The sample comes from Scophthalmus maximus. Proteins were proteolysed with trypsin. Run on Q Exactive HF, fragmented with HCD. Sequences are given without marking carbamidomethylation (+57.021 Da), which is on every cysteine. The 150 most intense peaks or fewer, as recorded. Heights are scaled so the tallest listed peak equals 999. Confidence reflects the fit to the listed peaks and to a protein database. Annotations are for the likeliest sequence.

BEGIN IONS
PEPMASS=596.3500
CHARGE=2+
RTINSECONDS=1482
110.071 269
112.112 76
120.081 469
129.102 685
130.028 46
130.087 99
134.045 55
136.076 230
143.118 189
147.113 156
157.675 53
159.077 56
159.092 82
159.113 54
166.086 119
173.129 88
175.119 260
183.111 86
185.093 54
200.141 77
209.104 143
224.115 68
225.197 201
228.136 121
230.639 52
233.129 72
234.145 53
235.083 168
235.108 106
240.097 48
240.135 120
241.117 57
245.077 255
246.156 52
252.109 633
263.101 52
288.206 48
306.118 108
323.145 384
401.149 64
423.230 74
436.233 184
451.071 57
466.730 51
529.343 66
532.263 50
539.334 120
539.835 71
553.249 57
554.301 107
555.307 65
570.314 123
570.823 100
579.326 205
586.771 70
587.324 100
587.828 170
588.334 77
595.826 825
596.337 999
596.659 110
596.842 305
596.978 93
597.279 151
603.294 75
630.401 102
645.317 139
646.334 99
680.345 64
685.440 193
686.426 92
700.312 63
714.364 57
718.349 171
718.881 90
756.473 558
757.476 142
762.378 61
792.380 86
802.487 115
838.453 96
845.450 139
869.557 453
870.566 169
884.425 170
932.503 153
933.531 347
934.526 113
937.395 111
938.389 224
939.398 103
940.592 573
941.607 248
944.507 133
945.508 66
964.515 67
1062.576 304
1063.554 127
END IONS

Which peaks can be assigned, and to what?
175.119 y1, 288.206 y2, 529.343 y5, 685.440 y7, 756.473 y8, 869.557 y9, 940.592 y10, 539.334 y11(2+), 252.109 b2, 323.145 b3, 436.233 b4, 235.083 b2-NH3, 306.118 b3-NH3, 646.334 b7-NH3, 224.115 a2, 587.828 p-NH3(2+), 228.136 int AGV, 110.071 imm. H, 539.835 y11(2+) iso1, 588.334 p-NH3(2+) iso1, 757.476 y8 iso1, 870.566 y9 iso1

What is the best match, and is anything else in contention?
- NHAIAGVAVALR, 99%

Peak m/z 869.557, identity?
The identity of the m/z 869.557 peak is y9: the last 9 residues (IAGVAVALR), charge 1+.